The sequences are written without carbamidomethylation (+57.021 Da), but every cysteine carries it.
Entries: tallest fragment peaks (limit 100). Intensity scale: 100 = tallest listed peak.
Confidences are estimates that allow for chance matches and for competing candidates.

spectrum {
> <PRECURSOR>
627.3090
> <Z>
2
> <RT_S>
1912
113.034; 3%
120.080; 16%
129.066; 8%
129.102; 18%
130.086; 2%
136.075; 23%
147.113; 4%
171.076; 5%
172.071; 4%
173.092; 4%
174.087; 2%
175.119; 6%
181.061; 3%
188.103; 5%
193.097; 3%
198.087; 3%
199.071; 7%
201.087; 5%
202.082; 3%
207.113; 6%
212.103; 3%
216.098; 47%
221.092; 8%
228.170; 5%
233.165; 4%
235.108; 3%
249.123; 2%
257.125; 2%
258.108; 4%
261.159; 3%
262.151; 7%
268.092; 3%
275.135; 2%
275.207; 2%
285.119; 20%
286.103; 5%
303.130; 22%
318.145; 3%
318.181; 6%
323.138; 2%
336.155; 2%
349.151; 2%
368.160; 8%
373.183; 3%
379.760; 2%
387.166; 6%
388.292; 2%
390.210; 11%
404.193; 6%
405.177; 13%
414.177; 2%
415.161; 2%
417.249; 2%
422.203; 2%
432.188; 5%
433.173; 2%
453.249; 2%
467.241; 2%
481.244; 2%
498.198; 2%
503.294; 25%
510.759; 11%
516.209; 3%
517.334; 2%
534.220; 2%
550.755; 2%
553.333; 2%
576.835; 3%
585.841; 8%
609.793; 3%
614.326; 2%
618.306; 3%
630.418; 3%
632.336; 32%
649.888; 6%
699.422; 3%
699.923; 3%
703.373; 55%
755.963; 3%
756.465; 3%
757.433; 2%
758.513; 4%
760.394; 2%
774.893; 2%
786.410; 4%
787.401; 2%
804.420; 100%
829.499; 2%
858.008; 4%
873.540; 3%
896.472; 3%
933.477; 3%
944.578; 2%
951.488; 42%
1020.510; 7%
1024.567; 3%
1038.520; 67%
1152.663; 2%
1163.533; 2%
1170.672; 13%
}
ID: TNSFTAELQSR
Estimated confidence: 0.99
Could also be: none
PTMs: none; Elemental formula: C52H84N16O20; Theoretical neutral mass: 1252.6048 Da; Error: -1.1 ppm; Intensity explained: 69%; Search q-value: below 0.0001; Neutral mass: 1252.603 Da; Order not fixed by the main ion series: T1-N2
Fragment ions:
- 120.08: imm F
- 173.09: int TA
- 174.09: int NS-CO
- 175.12: y1
- 188.10: a2
- 198.09: b2-H2O
- 199.07: b2-NH3
- 201.09: int AE
- 202.08: int NS
- 207.11: int SF-CO
- 216.10: b2
- 235.11: int SF
- 249.12: int FT
- 262.15: y2
- 275.14: a3
- 285.12: b3-H2O
- 286.10: b3-NH3
- 303.13: b3
- 318.15: int SFT-H2O
- 336.16: int SFT
- 349.15: int NSF
- 373.18: y3-NH3
- 390.21: y3
- 432.19: b4-H2O
- 433.17: b4-NH3
- 467.24: y8-H2O++
- 503.29: y4
- 510.76: y9-H2O++
- 534.22: b5-NH3
- 614.33: y5-H2O
- 618.31: parent-H2O++
- 632.34: y5
- 703.37: y6
- 786.41: y7-H2O
- 787.40: y7-NH3
- 804.42: y7
- 933.48: y8-H2O
- 951.49: y8
- 1020.51: y9-H2O
- 1038.52: y9
Probable second peptide in the scan: YGFIVKPEANKLEIKK (3+), giving y1 147.11, b2 221.09, y2 275.21, b3 368.16, y3 388.29, b4 481.24, y4 517.33, y5 630.42, y6 758.51

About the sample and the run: Organism: Prevotella intermedia ATCC 25611 = DSM 20706. Recorded for this sample: strain: ATCC 25611. Cleaved with trypsin. Mass spectrometer: Orbitrap Fusion Lumos.